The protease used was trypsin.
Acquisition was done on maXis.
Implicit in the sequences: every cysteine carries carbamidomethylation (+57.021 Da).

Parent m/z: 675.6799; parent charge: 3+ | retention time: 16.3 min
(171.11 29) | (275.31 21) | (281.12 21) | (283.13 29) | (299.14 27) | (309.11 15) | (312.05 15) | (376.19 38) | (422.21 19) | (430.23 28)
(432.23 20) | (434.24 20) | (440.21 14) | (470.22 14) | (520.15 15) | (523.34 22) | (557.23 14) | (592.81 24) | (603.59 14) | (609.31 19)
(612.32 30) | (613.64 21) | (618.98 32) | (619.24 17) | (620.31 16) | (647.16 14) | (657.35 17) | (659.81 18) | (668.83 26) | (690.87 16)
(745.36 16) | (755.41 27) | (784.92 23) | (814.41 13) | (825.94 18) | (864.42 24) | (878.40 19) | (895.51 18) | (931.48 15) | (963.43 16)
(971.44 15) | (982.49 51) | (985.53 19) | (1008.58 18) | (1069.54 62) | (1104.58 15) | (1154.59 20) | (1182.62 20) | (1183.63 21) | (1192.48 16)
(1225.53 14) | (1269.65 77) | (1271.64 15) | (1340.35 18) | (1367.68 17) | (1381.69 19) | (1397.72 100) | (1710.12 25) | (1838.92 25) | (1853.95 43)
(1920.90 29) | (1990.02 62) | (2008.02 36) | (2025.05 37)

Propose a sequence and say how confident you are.
1. AVEGTGIQSISDLAAHVNSR (prob. 99%)

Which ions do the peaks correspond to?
{"171.11": "b2", "376.19": "y3", "434.24": "y8(2+)", "440.21": "b5-H2O", "612.32": "y5", "618.98": "y18(3+)", "825.94": "y16-H2O(2+)", "982.49": "y9", "1069.54": "y10", "1182.62": "y11", "1183.63": "y11 isotope", "1269.65": "y12", "1271.64": "b13", "1397.72": "y13"}